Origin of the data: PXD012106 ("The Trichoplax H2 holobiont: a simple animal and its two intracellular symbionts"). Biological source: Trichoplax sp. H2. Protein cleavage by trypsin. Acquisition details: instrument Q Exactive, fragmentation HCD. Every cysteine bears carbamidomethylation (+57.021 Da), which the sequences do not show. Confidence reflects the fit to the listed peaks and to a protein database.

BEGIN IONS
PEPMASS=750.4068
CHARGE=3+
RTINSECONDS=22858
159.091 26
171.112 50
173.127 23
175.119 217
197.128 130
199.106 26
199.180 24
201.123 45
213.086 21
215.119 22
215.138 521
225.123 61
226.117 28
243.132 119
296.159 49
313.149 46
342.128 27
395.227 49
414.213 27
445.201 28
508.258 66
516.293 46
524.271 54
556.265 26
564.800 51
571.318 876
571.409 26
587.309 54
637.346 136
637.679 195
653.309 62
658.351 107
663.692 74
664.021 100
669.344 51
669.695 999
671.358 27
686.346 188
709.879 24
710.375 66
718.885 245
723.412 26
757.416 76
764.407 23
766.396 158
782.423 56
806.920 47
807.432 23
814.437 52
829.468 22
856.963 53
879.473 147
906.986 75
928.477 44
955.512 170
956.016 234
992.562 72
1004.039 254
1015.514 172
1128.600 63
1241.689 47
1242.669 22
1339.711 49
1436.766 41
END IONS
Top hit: ELPPTVEELLISNKDPLADR - very strong
Precursor mass error: +1.6 ppm
Matched intensity: 75%
Source protein: Major vault protein (TRIADDRAFT_64160, B3S4E2)
Position in protein: 426-445
Neutral mass: 2248.199 Da
Residues the ladder does not order: E1-L2, T5-V6, E8-L9, P16-D19
Interpreted peaks:
175.119  y1 +R
571.318  y5
686.346  y6 +D
814.437  y7 +K
928.477  y8 +N
1015.514  y9 +S
508.258  y9^2+
1128.600  y10 +I
564.800  y10^2+
1241.689  y11 +L
806.920  y14^2+ +EEL
906.986  y16^2+ +TV
955.512  y17^2+ +P
1004.039  y18^2+ +P
669.695  y18^3+
243.132  b2 +EL
637.346  b6
766.396  b7 +E
782.423  b14^2+
225.123  b2-H2O
879.473  b16-H2O^2+
215.138  a2
171.112  PT-CO internal
173.127  TV-CO internal
199.106  PT internal
201.123  TV internal
213.086  DP internal
296.159  PPT internal
395.227  PPTV internal
445.201  SNKD internal
524.271  PPTVE internal
653.309  PPTVEE internal
669.344  PTVEEL internal
956.016  y17^2+ M+1